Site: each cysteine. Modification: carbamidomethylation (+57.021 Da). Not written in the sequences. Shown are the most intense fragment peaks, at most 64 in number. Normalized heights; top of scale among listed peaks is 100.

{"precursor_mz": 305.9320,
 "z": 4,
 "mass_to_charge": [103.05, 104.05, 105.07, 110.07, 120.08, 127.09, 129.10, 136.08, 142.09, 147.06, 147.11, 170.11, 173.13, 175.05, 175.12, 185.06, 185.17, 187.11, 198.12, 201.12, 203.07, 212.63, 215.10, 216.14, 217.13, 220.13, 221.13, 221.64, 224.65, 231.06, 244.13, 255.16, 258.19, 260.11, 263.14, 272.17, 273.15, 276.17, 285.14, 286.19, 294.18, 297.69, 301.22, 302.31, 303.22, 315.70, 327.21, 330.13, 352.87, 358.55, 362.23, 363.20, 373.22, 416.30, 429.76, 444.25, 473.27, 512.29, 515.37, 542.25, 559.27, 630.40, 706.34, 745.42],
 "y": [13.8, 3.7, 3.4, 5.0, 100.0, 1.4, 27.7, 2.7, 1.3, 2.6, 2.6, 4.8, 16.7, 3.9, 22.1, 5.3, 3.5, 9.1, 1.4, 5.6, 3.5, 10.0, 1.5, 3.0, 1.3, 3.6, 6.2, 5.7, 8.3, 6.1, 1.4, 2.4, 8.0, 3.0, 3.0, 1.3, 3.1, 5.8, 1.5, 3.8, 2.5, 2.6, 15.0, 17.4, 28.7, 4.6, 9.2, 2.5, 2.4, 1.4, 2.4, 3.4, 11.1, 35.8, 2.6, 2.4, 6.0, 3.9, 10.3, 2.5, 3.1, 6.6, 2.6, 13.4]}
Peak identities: 175.12 = y1 +R, 303.22 = y2 +K, 416.30 = y3 +I, 515.37 = y4 +V, 258.19 = y4 2+, 630.40 = y5 +D, 315.70 = y5 2+, 745.42 = y6 +D, 373.22 = y6 2+, 429.76 = y7 2+ +L, 473.27 = y8 2+ +S, 358.55 = y9 3+ +K, 276.17 = b2 +FK, 363.20 = b3 +S, 706.34 = b6 +LDD, 286.19 = y2-NH3, 173.13 = internal-SL-CO, 187.11 = internal-DV-CO, 198.12 = internal-KS-H2O, 201.12 = internal-SL, 203.07 = internal-DD-CO, 215.10 = internal-DV, 216.14 = internal-KS, 231.06 = internal-DD, 330.13 = internal-DDV, 444.25 = internal-KSLD, 120.08 = immonium F
Peptide: FKSLDDVIKR (very strong)
Calculated monoisotopic mass: 1219.6925 Da | Precursor error: +5.2 ppm | Explained intensity: 62% | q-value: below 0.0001 | Precursor neutral mass: 1219.699 Da

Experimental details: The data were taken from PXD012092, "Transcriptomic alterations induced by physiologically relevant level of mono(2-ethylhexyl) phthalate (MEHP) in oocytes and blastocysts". The sample comes from Bos taurus. Conditions of this sample: material: in vitro matured oocytes (pool of 200). The enzyme used for digestion was trypsin. MS/MS acquired on Q Exactive.